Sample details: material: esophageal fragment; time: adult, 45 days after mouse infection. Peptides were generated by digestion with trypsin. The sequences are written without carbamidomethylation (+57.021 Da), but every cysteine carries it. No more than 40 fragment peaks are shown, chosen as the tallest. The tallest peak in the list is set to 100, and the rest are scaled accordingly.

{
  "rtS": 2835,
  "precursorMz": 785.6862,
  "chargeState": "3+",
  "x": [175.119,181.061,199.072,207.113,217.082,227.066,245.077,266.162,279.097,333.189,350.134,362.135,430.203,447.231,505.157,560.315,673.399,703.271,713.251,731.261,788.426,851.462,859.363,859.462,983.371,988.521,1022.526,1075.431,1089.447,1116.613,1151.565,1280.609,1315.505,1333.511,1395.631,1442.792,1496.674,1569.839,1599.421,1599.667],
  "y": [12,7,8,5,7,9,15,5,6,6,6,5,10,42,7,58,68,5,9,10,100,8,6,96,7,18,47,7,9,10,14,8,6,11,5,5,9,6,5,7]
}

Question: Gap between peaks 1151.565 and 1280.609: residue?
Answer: Observed 129.044, residue mass 129.043, matched to glutamate (E).

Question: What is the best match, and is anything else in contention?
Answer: EDYDAHKTDEEYADLLNSAR
Estimated confidence: firm

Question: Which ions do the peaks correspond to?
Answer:
| m/z | ion |
|---|---|
| 788.426 | y7 |
| 859.462 | y8 |
| 673.399 | y6 |
| 560.315 | y5 |
| 1022.526 | y9 |
| 447.231 | y4 |
| 245.077 | b2 |
| 1151.565 | y10 |
| 175.119 | y1 |
| 1333.511 | b11 |
| 731.261 | b6 |
| 430.203 | y4-NH3 |
| 713.251 | b6-H2O |
| 227.066 | b2-H2O |
| 1496.674 | y13 |
| 1280.609 | y11 |
| 505.157 | b4-H2O |
| 1075.431 | b9 |
| 217.082 | a2 |
| 350.134 | internal YDA |
| 333.189 | y3 |
| 859.363 | b7 |
| 1315.505 | b11-H2O |
| 279.097 | internal DY |
| 1395.631 | y12 |
| 703.271 | a6 |
| 266.162 | internal HK |

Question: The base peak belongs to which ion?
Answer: The ion y7 gives the peak at m/z 788.426; it corresponds to the last 7 residues (DLLNSAR), charge 1+.